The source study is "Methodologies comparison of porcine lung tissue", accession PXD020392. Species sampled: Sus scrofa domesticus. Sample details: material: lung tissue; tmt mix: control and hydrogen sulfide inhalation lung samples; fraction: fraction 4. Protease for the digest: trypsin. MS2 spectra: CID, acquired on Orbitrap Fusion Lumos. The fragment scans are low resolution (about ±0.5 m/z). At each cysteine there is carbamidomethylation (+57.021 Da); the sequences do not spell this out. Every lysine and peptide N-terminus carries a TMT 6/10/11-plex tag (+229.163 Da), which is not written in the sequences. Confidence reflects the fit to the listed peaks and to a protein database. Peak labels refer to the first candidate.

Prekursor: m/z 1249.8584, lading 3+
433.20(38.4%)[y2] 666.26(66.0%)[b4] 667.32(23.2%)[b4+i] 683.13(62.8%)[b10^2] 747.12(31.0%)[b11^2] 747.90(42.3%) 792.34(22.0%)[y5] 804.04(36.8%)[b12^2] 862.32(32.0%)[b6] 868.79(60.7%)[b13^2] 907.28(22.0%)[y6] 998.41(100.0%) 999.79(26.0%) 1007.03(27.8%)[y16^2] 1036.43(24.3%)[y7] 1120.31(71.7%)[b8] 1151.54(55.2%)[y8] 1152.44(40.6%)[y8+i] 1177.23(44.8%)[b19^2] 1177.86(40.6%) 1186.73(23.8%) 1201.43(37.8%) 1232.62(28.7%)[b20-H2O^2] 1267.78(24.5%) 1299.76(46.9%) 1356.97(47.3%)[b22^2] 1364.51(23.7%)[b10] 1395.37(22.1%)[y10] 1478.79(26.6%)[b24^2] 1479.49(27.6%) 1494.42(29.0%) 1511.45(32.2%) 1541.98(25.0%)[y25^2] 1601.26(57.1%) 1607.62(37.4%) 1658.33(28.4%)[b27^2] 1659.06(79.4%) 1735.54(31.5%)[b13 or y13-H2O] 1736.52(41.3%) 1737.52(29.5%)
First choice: ELGHPVEEEDELESGDQDDEDDEDEDDGK
Probability correct: 0.99
Formula: C145[13C]8H229N35[15N]2O72 | Monoisotopic mass: 3746.5604 Da | Precursor mass error: -1.9 ppm | Intensity explained: 57% | Backbone bonds with an ion: 13 of 28 | Order taken from the database: E1-H4, P5-V6, E9-D10, S14-D19, E20-D21, E25-D27, G28-K29